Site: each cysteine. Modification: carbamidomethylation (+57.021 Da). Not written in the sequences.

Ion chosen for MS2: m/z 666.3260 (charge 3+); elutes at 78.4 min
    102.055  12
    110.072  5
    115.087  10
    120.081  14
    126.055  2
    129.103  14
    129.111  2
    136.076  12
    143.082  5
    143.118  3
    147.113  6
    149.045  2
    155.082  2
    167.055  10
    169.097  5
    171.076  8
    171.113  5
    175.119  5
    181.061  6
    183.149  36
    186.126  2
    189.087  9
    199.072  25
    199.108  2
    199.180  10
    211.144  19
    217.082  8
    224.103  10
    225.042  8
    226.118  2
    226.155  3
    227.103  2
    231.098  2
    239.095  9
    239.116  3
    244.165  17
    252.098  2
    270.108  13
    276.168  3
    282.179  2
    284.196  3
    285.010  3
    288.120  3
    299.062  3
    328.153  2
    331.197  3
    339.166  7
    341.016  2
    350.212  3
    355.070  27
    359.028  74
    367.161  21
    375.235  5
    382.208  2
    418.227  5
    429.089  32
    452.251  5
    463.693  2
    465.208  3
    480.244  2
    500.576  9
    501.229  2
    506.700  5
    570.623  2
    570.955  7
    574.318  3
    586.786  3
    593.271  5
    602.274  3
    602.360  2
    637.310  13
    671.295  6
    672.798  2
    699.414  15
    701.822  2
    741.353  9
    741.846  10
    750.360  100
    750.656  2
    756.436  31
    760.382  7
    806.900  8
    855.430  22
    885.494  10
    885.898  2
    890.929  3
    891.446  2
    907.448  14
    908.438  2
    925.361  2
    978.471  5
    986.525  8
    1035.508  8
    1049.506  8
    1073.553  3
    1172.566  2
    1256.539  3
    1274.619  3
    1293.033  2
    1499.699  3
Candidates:
1) ESAPLPETHQFGEGVSSPK | 99%
Mods: none
Mass error: +1.2 ppm
Explained intensity: 50%
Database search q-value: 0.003
Species: Mus musculus
Measured neutral mass: 1995.956 Da
Peptide ends: one end was not made by the enzyme
Stretches of unproven order: E1-S2, P6-E7, G12-E13, G14-V15
Peak identities: 750.360 is y14++ | 183.149 is PL-CO internal | 199.072 is b2-H2O+ | 855.430 is y16++ | 367.161 is b4-H2O+ | 211.144 is PL internal | 244.165 is y2+ | 120.081 is Imm-F | 129.103 is y1-H2O+ | 907.448 is y9+ | 637.310 is y12++ | 270.108 is b3-H2O+ | 102.055 is a1+ | 741.846 is y14-NH3++ | 189.087 is a2+ | 741.353 is y14-H2O++ | 806.900 is y15++ | 217.082 is b2+ | 1035.508 is y10+ | 760.382 is y8+ | 147.113 is y1+ | 418.227 is y4+ | 110.072 is Imm-H | 169.097 is AP internal | 465.208 is PETH internal | 574.318 is y6+ | 586.786 is y11++ | 288.120 is b3+ | 331.197 is y3+ | 226.155 is y2-H2O+ | 1499.699 is y14+ | 231.098 is ET internal | 227.103 is PE internal | 1172.566 is y11+ | 570.623 is y16+++ | 480.244 is b5-H2O+ | 199.108 is PE-CO internal | 282.179 is APL internal

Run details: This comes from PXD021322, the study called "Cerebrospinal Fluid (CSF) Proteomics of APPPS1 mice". The sample material stems from Mus musculus. Digest: trypsin. The instrument was Q Exactive, and the fragmentation method was HCD.